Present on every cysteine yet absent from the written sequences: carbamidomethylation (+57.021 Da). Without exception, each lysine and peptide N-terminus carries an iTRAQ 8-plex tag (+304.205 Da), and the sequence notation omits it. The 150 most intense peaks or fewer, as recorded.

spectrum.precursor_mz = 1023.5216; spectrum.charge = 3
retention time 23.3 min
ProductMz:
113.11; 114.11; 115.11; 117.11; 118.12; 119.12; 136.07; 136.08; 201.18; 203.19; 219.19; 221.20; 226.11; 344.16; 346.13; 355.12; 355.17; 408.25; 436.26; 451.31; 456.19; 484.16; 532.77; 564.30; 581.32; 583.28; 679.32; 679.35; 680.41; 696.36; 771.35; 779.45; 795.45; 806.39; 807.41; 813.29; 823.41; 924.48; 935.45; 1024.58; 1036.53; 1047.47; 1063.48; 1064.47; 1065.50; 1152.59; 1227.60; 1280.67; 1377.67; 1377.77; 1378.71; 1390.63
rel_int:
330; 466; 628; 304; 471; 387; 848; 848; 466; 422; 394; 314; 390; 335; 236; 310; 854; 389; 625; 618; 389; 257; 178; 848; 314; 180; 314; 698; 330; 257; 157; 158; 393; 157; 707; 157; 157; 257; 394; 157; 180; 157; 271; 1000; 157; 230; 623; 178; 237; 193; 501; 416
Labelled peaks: 451.31: y(1) | 680.41: y(3) | 795.45: y(4) | 924.48: y(5) | 1152.59: y(7) | 1280.67: y(9) | 436.26: b(1) | 679.35: b(3) | 807.41: b(4) | 935.45: b(5) | 1390.63: b(8) | 1047.47: b(6)-NH3 | 408.25: a(1) | 136.07: immonium Y | 113.11: reporter | 114.11: reporter | 115.11: reporter | 117.11: reporter | 118.12: reporter | 119.12: reporter
Putative IDs:
  MQDQQEYYVTTPGAEVEDTQK - very high
PTMs: only the fixed ones
Formula: C118[13C]14H206N32[15N]2O47S
Precursor error: +17.1 ppm
Matched intensity: 44%
Cleavages seen: 11 of 20
Measured neutral mass: 3067.543 Da

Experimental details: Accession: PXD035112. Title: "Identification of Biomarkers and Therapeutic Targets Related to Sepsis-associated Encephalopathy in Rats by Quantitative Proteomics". This one is from Rattus norvegicus. The study looks for brain proteins altered in sepsis-associated encephalopathy in a rat model. Rats got cecal ligation and puncture (CLP) or sham surgery, whole brains were taken 24 h later, and pooled brain lysates from both groups were compared by isobaric-labelled quantitative proteomics. The peptides result from digestion with trypsin. Data were collected on TripleTOF 5600.